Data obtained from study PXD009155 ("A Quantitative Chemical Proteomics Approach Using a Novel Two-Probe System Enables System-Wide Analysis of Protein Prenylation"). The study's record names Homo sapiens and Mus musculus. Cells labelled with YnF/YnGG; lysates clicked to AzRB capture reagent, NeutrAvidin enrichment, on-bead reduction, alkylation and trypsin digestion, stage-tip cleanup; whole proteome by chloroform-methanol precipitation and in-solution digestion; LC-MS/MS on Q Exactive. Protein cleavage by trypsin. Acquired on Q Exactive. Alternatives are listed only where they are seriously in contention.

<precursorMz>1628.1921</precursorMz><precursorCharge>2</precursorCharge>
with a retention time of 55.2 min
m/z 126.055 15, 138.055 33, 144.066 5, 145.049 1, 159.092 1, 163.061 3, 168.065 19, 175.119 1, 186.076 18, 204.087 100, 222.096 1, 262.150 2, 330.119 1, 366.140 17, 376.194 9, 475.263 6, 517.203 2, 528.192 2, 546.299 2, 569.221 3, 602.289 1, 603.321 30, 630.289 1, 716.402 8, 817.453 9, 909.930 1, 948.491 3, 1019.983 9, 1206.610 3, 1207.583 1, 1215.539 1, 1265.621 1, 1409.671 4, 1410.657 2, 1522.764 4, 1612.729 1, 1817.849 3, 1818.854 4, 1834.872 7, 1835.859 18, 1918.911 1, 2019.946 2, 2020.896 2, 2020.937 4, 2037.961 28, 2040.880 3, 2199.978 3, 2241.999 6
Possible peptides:
  WTNDLGSN(HexNAc3Hex5)MTIGAVNSR | high
Modified residues: an N-glycan of composition HexNAc3Hex5 on N8
Elemental formula: C130H211N27O67S
Intensity explained: 75%
Bonds covered: 11 of 16
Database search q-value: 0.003
Protein: Avidin (AVD, P02701)
Organism: Gallus gallus
Order taken from the database: W1-D4, G6-N8
Annotated peaks:
ion	m/z
y1+ +R	175.119
y2+ +S	262.150
y3+ +N	376.194
y4+ +V	475.263
y5+ +A	546.299
y6+ +G	603.321
y7+ +I	716.402
y8+ +T	817.453
y9+ +M	948.491
b4+	517.203
b5+ +L	630.289
b11-H2O+	1215.539
a5+	602.289
oxonium HexNAc fragment	138.055
oxonium HexNAc fragment	144.066
oxonium HexNAc-2H2O	168.065
oxonium HexNAc-H2O	186.076
oxonium HexNAc	204.087
oxonium HexHexNAc	366.140
oxonium Hex2HexNAc	528.192
Y1++	1019.983
Y0+	1835.859
immonium W	159.092